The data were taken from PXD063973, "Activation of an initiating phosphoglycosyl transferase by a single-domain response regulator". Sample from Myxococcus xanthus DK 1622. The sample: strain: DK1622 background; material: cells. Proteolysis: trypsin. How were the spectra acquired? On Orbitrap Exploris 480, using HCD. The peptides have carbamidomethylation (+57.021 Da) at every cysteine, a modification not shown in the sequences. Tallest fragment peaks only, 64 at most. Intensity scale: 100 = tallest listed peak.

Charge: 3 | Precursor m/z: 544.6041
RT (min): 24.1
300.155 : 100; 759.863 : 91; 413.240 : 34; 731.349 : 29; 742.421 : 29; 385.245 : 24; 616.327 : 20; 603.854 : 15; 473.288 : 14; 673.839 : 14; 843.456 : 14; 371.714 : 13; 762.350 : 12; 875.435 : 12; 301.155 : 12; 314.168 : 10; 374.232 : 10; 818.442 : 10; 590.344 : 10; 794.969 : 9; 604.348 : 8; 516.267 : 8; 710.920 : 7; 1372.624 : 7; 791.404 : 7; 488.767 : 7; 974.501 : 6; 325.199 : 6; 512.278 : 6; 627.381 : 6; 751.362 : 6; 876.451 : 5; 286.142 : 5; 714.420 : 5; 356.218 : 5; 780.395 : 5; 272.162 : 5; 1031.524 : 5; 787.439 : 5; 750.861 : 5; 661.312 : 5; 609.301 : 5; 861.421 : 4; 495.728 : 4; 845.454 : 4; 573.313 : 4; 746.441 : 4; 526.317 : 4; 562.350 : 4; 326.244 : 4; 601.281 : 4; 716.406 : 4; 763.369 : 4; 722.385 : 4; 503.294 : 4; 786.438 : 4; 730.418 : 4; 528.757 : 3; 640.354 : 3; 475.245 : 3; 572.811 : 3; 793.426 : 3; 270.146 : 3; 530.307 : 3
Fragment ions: 759.863 y14++; 731.349 y13++; 616.327 y11++; 673.839 y12++; 374.232 y4; 516.267 y9++; 1372.624 b13; 751.362 y14-NH3++; 286.142 b3; 1031.524 y9; 750.861 y14-H2O++; 845.454 y8; 573.313 y10++ isotope; 601.281 b6; 730.418 y7; 572.811 y10++
Assignment: LGDDSLWDRAEGGLK, probability 99%
Modifications: none | Formula: C70H110N20O25 | Calculated monoisotopic mass: 1630.7951 Da | Intensity explained: 31% | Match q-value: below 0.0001 | Measured neutral mass: 1630.790 Da | Residues the ladder does not order: R9-E11, L14-K15
Further peaks fit a co-eluting peptide: VLLTADGGWR [z=2] - 326.244 b3; 475.245 y4; 762.350 y7; 875.435 y8